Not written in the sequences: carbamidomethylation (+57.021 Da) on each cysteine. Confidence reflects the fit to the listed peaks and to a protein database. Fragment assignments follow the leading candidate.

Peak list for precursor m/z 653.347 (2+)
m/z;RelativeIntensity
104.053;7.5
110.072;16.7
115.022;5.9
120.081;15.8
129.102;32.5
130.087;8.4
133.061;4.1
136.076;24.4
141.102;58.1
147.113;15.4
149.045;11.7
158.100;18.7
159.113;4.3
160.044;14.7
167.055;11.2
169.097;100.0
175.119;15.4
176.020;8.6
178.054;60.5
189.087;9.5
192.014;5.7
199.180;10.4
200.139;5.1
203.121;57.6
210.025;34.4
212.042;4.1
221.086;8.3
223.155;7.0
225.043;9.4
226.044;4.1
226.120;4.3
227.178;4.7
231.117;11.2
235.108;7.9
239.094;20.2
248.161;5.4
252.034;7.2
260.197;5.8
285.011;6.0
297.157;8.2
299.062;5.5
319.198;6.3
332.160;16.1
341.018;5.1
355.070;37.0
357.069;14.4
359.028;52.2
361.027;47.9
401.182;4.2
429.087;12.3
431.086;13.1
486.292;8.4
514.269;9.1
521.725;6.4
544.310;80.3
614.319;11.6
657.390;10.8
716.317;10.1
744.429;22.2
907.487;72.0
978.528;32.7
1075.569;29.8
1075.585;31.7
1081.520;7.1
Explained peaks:
| m/z | ion |
|---|---|
| 147.113 | y1 |
| 248.161 | y2 |
| 319.198 | y3 |
| 544.310 | y5 |
| 657.390 | y6 |
| 744.429 | y7 |
| 907.487 | y8 |
| 978.528 | y9 |
| 1075.585 | y10 |
| 231.117 | b2 |
| 129.102 | y1-H2O |
| 130.087 | y1-NH3 |
| 203.121 | a2 |
| 297.157 | PQA internal |
| 332.160 | PAY internal |
| 104.053 | immonium M |
| 136.076 | immonium Y |
Match: MVPAYSLPQATK
Certainty: 99%
Cleavages seen: 9 of 11 | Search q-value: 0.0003 | Measured neutral mass: 1304.679 Da | Order taken from the database: M1-V2, P8-Q9

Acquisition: Proteolysis was carried out with trypsin. The mass spectrometer used for acquisition was Orbitrap Fusion. Where isotope peaks gave a fragment's charge, it was converted to its singly charged m/z.